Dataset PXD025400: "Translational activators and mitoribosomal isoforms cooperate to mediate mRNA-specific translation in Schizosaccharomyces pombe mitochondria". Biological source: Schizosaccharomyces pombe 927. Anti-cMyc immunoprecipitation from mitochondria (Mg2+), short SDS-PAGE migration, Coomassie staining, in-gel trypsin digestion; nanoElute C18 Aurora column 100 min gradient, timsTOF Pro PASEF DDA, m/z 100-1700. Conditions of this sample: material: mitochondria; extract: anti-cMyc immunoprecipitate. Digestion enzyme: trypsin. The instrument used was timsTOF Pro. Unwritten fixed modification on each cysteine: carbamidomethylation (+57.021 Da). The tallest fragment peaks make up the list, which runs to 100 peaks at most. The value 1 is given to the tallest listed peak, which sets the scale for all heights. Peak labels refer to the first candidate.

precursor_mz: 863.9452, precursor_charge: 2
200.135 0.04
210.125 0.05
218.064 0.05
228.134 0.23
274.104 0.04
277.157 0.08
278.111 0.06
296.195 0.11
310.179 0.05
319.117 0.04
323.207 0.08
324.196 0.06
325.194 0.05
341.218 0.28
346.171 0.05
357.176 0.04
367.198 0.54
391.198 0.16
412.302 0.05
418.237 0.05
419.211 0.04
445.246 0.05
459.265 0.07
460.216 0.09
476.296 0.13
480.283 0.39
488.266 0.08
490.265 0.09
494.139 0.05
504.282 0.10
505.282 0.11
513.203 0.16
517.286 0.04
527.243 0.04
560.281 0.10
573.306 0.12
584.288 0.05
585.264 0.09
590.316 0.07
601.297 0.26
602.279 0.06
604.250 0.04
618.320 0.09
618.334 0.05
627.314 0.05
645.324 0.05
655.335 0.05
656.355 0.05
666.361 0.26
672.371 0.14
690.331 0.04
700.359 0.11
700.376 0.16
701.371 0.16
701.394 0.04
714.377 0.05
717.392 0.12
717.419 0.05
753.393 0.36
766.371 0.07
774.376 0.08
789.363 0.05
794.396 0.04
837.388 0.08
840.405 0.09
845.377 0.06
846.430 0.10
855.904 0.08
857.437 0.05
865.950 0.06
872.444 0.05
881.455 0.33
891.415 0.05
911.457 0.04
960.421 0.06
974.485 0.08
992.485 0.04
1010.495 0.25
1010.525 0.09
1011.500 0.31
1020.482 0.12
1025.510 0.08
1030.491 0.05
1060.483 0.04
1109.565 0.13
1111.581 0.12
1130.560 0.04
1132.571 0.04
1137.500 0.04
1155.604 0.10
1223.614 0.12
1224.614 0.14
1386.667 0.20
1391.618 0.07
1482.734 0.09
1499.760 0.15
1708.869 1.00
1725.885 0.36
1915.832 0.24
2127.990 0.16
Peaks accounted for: 210.125 b2-H2O+, 228.134 b2+, 310.179 y2+, 323.207 b3-H2O+, 324.196 b3-NH3+, 341.218 b3+, 357.176 VEQ internal, 367.198 y3+, 391.198 LYN internal, 480.283 y4+, 490.265 VLYN internal, 504.282 b4+, 601.297 b5-NH3+, 618.320 b5+, 666.361 y5+, 700.359 b6-NH3+, 717.392 b6+, 753.393 y6+, 846.430 b7+, 881.455 y7+, 974.485 b8+, 992.485 y8-H2O+, 1010.495 y8+, 1011.500 y8+ M+1, 1109.565 y9+, 1223.614 y10+, 1224.614 y10+ M+1, 1386.667 y11+, 1482.734 y12-NH3+, 1499.760 y12+
Rank 1: QVLYNVEQSWIGYK
How sure: 99%
Mods: none
Formula: C81H119N19O23
Monoisotopic mass: 1725.8726 Da
Mass error: +1.9 ppm
Intensity explained: 45%
Cleavages seen: 11 of 13
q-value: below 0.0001
Organism: Schizosaccharomyces pombe
Measured neutral mass: 1725.876 Da
Order not shown by the fragments: Q1-V2, Y13-K14